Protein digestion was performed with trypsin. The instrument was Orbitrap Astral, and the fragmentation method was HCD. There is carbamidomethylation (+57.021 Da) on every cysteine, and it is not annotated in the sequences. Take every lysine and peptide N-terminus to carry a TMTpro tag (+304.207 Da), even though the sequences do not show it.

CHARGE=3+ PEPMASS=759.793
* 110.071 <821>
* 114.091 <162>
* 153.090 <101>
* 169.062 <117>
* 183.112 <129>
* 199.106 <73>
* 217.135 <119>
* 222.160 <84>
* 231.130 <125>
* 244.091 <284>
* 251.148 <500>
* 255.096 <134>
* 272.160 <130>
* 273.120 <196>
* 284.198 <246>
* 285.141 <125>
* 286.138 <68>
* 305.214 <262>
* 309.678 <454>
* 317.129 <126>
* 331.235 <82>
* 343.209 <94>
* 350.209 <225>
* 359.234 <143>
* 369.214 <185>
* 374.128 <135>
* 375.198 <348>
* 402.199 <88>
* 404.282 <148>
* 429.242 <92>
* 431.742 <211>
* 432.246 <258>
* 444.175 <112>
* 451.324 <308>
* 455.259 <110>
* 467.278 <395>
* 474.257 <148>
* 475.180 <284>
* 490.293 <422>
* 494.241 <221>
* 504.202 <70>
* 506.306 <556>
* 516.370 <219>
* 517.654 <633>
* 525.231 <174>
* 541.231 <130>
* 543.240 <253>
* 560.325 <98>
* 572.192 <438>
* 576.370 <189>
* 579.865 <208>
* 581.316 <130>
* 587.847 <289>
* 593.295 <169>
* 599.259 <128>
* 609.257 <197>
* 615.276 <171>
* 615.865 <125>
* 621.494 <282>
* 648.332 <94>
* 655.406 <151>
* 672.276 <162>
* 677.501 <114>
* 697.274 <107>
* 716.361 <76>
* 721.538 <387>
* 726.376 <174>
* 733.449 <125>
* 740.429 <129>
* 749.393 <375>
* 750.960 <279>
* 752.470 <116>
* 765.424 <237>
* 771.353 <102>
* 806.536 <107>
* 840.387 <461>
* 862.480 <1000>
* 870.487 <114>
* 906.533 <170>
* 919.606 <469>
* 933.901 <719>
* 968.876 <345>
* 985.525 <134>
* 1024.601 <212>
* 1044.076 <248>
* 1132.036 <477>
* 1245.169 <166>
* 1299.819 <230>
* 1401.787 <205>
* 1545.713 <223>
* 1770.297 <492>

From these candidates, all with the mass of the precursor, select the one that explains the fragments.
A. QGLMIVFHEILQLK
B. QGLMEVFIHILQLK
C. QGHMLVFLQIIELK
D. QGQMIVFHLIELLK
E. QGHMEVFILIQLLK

Selected: D, QGQMIVFHLIELLK.

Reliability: near certain, 99%
Labelled peaks: b5 = 862.480, imm. H = 110.071, y5 = 919.606, b2 = 490.293, b4 = 749.393, y1 = 451.324, cleaved tag = 305.214, y8-NH3 = 1299.819, y7-H2O++ = 576.370, y3 = 677.501, y4 = 806.536